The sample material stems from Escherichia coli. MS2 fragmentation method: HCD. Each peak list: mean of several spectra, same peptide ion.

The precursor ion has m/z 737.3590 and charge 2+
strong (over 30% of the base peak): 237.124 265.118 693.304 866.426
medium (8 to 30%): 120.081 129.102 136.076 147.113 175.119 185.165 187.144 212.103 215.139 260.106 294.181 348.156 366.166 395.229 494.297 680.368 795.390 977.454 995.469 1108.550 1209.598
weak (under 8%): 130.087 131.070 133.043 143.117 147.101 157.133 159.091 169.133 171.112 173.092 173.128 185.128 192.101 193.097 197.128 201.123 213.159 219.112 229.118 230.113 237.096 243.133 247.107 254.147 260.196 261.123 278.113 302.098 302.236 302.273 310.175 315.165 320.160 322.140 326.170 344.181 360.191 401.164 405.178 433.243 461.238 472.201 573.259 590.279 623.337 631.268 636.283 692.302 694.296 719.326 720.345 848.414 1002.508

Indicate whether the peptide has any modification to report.
Yes. To be listed: deamidation on N7.

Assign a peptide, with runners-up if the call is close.
TYTLEAN[Deamidated]GEVTFK, 99%

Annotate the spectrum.
120.081 → imm. F
129.102 → y1-H2O
130.087 → y1-NH3
136.076 → imm. Y
147.113 → y1
173.128 → VT-CO internal
187.144 → TL-CO internal
197.128 → TL-H2O internal
201.123 → VT internal
215.139 → TL internal
229.118 → EV internal
237.124 → a2
243.133 → LE internal
247.107 → b2-H2O
265.118 → b2
294.181 → y2
302.098 → N[Deamidated]GE internal
326.170 → TLE-H2O internal
344.181 → TLE internal
348.156 → b3-H2O
366.166 → b3
395.229 → y3
401.164 → N[Deamidated]GEV internal
461.238 → b4-H2O
494.297 → y4
590.279 → b5-H2O
623.337 → y5
680.368 → y6
795.390 → y7
848.414 → y8-H2O
866.426 → y8
977.454 → y9-H2O
995.469 → y9
1108.550 → y10
1209.598 → y11

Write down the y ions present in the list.
y1, y2, y3, y4, y5, y6, y7, y8, y9, y10 and y11.

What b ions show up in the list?
b2 and b3.